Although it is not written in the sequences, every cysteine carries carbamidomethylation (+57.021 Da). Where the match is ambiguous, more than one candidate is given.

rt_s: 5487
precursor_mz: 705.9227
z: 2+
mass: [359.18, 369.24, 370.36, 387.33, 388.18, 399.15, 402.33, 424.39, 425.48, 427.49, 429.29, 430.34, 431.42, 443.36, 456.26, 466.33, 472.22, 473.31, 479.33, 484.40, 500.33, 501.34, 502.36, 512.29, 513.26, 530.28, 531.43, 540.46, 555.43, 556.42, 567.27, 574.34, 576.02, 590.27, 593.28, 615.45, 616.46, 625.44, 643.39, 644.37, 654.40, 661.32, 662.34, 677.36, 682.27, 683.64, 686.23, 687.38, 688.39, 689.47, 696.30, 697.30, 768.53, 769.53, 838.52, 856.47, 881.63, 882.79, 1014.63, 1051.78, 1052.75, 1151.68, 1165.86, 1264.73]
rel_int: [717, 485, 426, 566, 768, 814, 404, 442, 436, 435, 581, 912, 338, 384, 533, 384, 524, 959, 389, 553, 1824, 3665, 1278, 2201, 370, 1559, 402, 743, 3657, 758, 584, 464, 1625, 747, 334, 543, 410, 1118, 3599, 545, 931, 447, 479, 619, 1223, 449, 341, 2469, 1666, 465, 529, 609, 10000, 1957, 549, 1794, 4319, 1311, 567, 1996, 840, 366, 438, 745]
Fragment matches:
m/z 359.18: y3
m/z 399.15: b4-H2O
m/z 512.29: b5-H2O
m/z 530.28: b5
m/z 531.43: b5 iso1
m/z 555.43: y5
m/z 556.42: y5 iso1
m/z 576.02: y12^2
m/z 615.45: a6
m/z 625.44: b6-H2O
m/z 643.39: b6
m/z 644.37: b6 iso1
m/z 654.40: y6
m/z 768.53: y8
m/z 769.53: y8 iso1
m/z 838.52: b9-H2O
m/z 856.47: b9
m/z 881.63: y9
m/z 882.79: y9 iso1
m/z 1051.78: y11
m/z 1052.75: y11 iso1
m/z 1264.73: b13
Hits:
1) EMVGLLGGVPVLVK, 0.99
Modified residues: none
Calculated mass: 1409.8316 Da
Precursor error: -0.5 ppm
Matched intensity: 58%
Cleavages seen: 8 of 13
From protein: Alpha-L-glutamate ligases, RimK family (MXAN_3061, Q1D7V4)
Residues: 128-141
Species: Myxococcus xanthus
Neutral mass: 1409.831 Da

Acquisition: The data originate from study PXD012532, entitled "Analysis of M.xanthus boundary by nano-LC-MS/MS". The sample derives from Myxococcus xanthus DK 1622. Sample conditions: strain: DK1622; material: colony cells from interaction zone; medium: CTT agar (1.5%); pairing: wild type with wild type (non-boundary); genotype: wild type. Digestion enzyme: trypsin. Instrument used: LTQ Orbitrap Velos. Fragmentation used: CID. The fragment scans are low resolution (about ±0.5 m/z).